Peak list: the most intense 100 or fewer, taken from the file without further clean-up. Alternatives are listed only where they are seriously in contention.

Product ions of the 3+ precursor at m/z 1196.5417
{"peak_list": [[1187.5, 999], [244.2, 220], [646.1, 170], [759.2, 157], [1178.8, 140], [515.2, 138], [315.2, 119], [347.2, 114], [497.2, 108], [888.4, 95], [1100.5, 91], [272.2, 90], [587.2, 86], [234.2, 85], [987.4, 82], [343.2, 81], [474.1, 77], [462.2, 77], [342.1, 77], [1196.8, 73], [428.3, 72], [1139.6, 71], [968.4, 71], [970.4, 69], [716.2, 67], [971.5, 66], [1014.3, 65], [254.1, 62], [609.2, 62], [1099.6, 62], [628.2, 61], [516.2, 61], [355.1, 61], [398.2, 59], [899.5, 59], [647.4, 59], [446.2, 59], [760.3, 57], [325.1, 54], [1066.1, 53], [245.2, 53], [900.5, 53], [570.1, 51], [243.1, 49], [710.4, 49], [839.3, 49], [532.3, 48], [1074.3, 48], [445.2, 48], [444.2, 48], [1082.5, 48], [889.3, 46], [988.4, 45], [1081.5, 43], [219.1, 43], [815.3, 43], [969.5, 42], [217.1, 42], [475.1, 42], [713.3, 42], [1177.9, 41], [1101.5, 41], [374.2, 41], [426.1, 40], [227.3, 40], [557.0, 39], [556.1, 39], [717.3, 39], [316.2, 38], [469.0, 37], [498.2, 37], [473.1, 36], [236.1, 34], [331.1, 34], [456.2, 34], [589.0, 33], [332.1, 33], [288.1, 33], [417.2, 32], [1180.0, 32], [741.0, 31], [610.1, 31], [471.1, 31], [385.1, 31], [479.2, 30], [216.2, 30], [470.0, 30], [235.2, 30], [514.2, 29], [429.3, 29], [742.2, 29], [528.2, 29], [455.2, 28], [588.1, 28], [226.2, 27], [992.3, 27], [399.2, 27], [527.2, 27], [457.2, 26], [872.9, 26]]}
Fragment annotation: y2 +SK = 234.2; y3 +L = 347.2; y4 +D = 462.2; y6 +TF = 710.4; y7 +E = 839.3; y8 +E = 968.4; y9 +I = 1081.5; y20^2 = 1187.5; b6 = 515.2; b7 +M = 646.1; b8 +L = 759.2; b9 +E = 888.4; b10 +V = 987.4; b11 +L = 1100.5; y2-NH3 = 217.1; b5-H2O = 426.1; b6-H2O = 497.2; b7-H2O = 628.2; b11-H2O = 1082.5; b6-H2O iso1 = 498.2; b6 iso1 = 516.2; b8 iso1 = 760.3; b9 iso1 = 889.3; b10 iso1 = 988.4; b11 iso1 = 1101.5
Ranked matches:
1) GDPSSAMLEVLDPEQNSSFSDHYIEETFDLSK, probability 99%
PTMs: none
Calculated monoisotopic mass: 3586.5934 Da
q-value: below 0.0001
Organism: Bacillus subtilis
Neutral mass: 3586.603 Da
Residues whose order the peaks leave open: G1-A6, P13-Y23, T27-F28, S31-K32

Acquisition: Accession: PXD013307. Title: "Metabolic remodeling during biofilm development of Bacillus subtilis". Sample organism: Bacillus subtilis subsp. subtilis NCIB 3610 = ATCC 6051 = DSM 10. Experimental condition: strain: NCIB 3610; material: pellicle biofilm cells; time: 28 h. The proteins underwent trypsin digestion. For these spectra the fragmentation method was HCD. Fragment tolerance: 0.5 m/z.